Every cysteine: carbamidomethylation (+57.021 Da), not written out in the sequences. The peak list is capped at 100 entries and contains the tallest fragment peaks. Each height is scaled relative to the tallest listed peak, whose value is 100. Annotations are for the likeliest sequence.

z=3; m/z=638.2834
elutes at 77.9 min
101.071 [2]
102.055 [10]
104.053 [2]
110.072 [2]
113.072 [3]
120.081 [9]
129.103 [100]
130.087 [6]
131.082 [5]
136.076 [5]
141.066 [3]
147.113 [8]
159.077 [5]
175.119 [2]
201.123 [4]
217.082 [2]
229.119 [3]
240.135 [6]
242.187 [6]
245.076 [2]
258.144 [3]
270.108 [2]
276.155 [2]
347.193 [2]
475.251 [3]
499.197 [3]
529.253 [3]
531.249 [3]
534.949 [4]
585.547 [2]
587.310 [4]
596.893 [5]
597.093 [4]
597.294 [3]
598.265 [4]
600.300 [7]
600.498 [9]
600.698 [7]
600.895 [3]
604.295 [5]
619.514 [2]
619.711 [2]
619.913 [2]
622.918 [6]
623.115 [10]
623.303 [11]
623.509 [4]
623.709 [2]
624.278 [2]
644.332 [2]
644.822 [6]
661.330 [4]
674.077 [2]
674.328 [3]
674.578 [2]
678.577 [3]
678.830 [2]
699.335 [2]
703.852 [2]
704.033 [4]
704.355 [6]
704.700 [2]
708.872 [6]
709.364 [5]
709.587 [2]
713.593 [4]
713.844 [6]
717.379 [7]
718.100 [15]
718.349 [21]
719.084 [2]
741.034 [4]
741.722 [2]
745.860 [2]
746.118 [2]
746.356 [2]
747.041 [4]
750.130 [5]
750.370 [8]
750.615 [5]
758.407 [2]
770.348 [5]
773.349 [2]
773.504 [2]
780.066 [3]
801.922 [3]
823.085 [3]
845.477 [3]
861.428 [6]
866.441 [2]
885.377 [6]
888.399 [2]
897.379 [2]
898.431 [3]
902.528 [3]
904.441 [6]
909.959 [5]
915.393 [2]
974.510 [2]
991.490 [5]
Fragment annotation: immonium E 102.055 | immonium M 104.053 | immonium H 110.072 | immonium F 120.081 | y1-18 129.103 | y1-17 130.087 | y1 147.113 | b4 499.197 | b5 598.265 | y6 770.348 | y7 885.377 | b8-18 897.379 | b8 915.393
Likeliest peptide: DHM(+15.99)VVTSELDFGNSW(+31.99)K 35% / none of these 65%
Measured neutral mass: 1911.828 Da

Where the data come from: This sample is of Mus musculus origin. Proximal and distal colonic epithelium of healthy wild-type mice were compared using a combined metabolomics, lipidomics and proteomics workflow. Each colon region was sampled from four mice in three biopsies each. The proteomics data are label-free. Experimental condition: genotype: wild type; health: healthy. Peptides were produced with trypsin as the protease. Instrument used: Q Exactive HF-X. Fragmentation used: HCD.